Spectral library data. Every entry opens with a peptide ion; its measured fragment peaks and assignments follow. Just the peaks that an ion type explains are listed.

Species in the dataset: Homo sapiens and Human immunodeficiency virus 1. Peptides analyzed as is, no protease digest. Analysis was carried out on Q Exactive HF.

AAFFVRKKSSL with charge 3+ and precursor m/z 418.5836
> 1111.658; 100 <y9>
> 1182.695; 49 <y10>
> 964.591; 28 <y8>
> 115.086; 27 <a2>
> 120.081; 23 <imm F>
> 143.081; 13 <b2>
> 1093.649; 10 <y9-H2O>
> 817.523; 8 <y7>
> 267.148; 5 <internal FF-CO>
> 1164.685; 3 <y10-H2O>
> 219.133; 2 <y2>
> 437.217; 2 <b4>
> 132.102; 2 <y1>
> 295.144; 2 <internal FF>
> 473.796; 2 <y8-H2O++>
> 434.260; 2 <y4>
Match probability: 99%

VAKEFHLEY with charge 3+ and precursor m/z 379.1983
> 120.081; 100 <imm F>
> 136.076; 84 <imm Y>
> 86.097; 41 <imm L/I>
> 182.081; 34 <y1>
> 712.377; 29 <b6>
> 143.118; 19 <a2>
> 110.072; 17 <imm H>
> 84.081; 14 <imm K-NH3>
> 797.466; 14 <a7>
> 171.113; 12 <b2>
> 684.382; 11 <a6>
> 200.139; 10 <internal AK>
> 1018.499; 9 <y8-H2O>
> 542.272; 8 <internal KEFH>
> 414.177; 7 <internal EFH>
> 293.113; 7 <y2-H2O>
> 819.367; 7 <y6-H2O>
> 527.261; 6 <internal EFHL>
> 84.045; 6 <imm E-H2O>
> 825.460; 5 <b7>
> 954.504; 5 <b8>
> 285.135; 5 <internal FH>
> 251.150; 4 <internal HL>
Match probability: 99%

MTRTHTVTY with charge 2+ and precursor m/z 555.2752
> 728.349; 100 <b6>
> 710.338; 89 <b6-H2O>
> 827.417; 65 <b7>
> 910.452; 64 <b8-H2O>
> 809.407; 54 <b7-H2O>
> 283.128; 53 <y2>
> 799.422; 47 <a7>
> 928.465; 32 <b8>
> 627.302; 30 <b5>
> 136.075; 25 <imm Y>
> 182.081; 24 <y1>
> 1109.537; 23 <precursor>
> 201.123; 16 <internal TV>
> 173.128; 14 <internal TV-CO>
> 700.355; 12 <a6>
> 110.071; 10 <imm H>
> 599.307; 9 <a5>
> 265.118; 8 <y2-H2O>
> 104.053; 7 <imm M>
> 900.469; 4 <a8>
Match probability: 99%

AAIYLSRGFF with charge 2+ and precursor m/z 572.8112
> 120.081; 100 <imm F>
> 889.455; 69 <y7>
> 136.076; 60 <imm Y>
> 726.393; 46 <y6>
> 166.086; 38 <y1>
> 613.310; 29 <y5>
> 370.172; 24 <y3>
> 256.166; 16 <b3>
> 1002.540; 14 <y8>
Match probability: 99%

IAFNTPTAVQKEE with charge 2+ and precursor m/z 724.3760
> 901.462; 100 <y8>
> 120.081; 57 <imm F>
> 185.129; 36 <b2>
> 405.198; 25 <y3>
> 262.119; 21 <internal FN>
> 1002.511; 21 <y9>
> 1116.553; 20 <y10>
> 157.134; 20 <a2>
> 533.256; 18 <y4>
> 984.495; 18 <y9-H2O>
> 1263.621; 15 <y11>
> 632.326; 13 <y5>
> 625.367; 12 <internal PTAVQK>
> 363.166; 12 <internal FNT>
> 259.092; 11 <y2-H2O>
> 1098.543; 10 <y10-H2O>
> 703.363; 10 <y6>
> 547.288; 9 <b5>
> 516.230; 9 <y4-NH3>
> 497.272; 8 <internal PTAVQ>
> 332.197; 8 <b3>
> 515.246; 8 <y4-H2O>
> 216.098; 8 <internal NT>
> 1245.610; 8 <y11-H2O>
> 529.277; 7 <b5-H2O>
> 434.203; 7 <internal AFNT>
> 804.409; 7 <y7>
> 1099.529; 6 <y10-NH3>
> 446.240; 6 <b4>
> 199.108; 5 <internal TP>
> 1334.655; 5 <y12>
> 333.156; 5 <internal AFN>
> 400.219; 5 <internal TAVQ>
> 101.070; 4 <imm Q>
> 883.454; 4 <y8-H2O>
> 228.134; 4 <internal VQ>
> 257.161; 4 <internal QK>
> 345.156; 4 <internal FNT-H2O>
Match probability: 99%

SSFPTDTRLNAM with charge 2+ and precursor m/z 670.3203
> 1018.498; 100 <y9>
> 120.081; 69 <imm F>
> 921.445; 17 <y8>
> 705.371; 15 <y6>
> 304.129; 14 <b3-H2O>
> 1165.567; 13 <y10>
> 820.397; 11 <y7>
> 1000.487; 6 <y9-H2O>
> 207.113; 5 <internal SF-CO>
> 150.059; 4 <y1>
> 171.113; 4 <internal PT-CO>
> 199.108; 4 <internal PT>
> 175.071; 4 <b2>
> 1001.478; 3 <y9-NH3>
> 221.095; 2 <y2>
> 1147.555; 2 <y10-H2O>
> 314.135; 2 <internal PTD>
> 903.433; 2 <y8-H2O>
> 235.108; 1 <internal SF>
> 157.061; 1 <b2-H2O>
> 245.128; 1 <internal FP>
> 604.324; 1 <y5>
> 571.283; 1 <internal PTDTR>
Match probability: 99%